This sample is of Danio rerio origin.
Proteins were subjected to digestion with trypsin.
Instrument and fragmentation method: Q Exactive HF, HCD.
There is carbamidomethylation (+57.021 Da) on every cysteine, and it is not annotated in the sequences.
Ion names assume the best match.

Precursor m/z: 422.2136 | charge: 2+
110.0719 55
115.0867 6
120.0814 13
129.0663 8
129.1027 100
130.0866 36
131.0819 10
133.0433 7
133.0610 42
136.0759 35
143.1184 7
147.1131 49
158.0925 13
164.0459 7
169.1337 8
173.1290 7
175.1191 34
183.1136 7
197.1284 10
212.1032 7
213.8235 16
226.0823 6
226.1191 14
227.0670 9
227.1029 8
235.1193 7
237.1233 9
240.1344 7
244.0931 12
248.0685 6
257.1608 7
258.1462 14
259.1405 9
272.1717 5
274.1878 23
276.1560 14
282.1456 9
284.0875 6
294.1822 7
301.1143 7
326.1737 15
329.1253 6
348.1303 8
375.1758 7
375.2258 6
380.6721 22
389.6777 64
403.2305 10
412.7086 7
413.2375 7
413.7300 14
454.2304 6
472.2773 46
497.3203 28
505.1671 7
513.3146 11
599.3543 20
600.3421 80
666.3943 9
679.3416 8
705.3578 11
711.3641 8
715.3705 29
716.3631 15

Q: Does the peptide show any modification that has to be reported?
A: No, there is none to report.

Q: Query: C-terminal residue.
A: Lysine (K).

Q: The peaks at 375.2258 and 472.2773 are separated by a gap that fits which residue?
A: The match is proline (P): gap 97.0515, residue mass 97.0528.

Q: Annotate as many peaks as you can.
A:
y1 +K	147.1131
y2 +E	276.1560
y3 +V	375.2258
y4 +P	472.2773
y6 +GA	600.3421
b2 +DQ	244.0931
b3 +G	301.1143
y1-H2O	129.1027
y1-NH3	130.0866
y2-H2O	258.1462
y7-NH3	711.3641
b2-H2O	226.0823
b2-NH3	227.0670
b3-NH3	284.0875
int. GAP	226.1191
int. PVE	326.1737

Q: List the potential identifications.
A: DQGAPVEK
Match probability: 99%
Close rivals: none found

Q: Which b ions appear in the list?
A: b2 and b3.